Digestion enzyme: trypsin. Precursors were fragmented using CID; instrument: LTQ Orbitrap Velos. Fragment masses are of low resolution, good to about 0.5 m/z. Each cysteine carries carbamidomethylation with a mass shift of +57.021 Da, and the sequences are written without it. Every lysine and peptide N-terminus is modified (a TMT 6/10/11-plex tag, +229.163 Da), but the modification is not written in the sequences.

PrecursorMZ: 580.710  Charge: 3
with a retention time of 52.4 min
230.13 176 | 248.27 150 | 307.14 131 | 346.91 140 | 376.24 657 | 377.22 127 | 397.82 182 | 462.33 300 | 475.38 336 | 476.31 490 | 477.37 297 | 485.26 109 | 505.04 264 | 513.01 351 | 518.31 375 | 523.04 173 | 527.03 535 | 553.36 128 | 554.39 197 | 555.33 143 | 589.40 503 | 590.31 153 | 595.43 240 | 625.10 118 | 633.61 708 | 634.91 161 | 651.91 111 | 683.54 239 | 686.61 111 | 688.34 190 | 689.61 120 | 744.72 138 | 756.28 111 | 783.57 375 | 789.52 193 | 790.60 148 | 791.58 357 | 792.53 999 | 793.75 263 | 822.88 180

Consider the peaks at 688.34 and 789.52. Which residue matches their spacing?
The gap is 101.18, which matches threonine (T), residue mass 101.05.

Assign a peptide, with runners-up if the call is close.
LRIPIETVNVK
Confidence: 99%

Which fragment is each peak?
- 376.24: y1
- 475.38: y2
- 589.40: y3
- 688.34: y4
- 789.52: y5
- 476.31: b6++
- 527.03: b7++
- 633.61: b9++
- 595.43: b3-NH3
- 377.22: y1 isotope
- 590.31: y3 isotope